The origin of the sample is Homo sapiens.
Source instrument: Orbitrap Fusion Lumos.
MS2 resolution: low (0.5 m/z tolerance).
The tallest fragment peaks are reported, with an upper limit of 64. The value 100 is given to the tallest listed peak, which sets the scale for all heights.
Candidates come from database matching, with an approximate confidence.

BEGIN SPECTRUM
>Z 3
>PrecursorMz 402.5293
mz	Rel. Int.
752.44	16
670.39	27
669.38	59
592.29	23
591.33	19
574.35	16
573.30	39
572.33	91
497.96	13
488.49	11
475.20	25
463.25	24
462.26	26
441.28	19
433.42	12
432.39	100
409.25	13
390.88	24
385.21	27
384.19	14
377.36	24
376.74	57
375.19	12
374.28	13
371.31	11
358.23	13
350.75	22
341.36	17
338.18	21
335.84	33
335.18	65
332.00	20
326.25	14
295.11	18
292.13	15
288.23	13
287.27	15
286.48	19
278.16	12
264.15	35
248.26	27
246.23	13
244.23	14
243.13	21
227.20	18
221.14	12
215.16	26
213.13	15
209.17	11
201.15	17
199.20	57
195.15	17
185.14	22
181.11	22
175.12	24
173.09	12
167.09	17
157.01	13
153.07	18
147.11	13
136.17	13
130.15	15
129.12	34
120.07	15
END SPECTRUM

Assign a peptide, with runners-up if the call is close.
IIET[Phospho]PPHRY
Reliability: high

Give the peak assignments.
Imm-Y (136.17), a2 (199.20), b2-H2O (209.17), b2 (227.20), y5^2 (335.18), y2 (338.18), y6-H3PO4^2 (376.74), y3 (475.20), y4 (572.33), y4 isotope (573.30), y5 (669.38), y5 isotope (670.39)

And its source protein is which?
Calsyntenin-3 (CLSTN3, Q9BQT9), residues 948 to 956.

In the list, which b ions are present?
b2.

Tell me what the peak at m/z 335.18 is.
The peak at m/z 335.18 comes from y5^2, that is, the last 5 residues (PPHRY), charge 2+.

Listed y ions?
y2, y3, y4 and y5.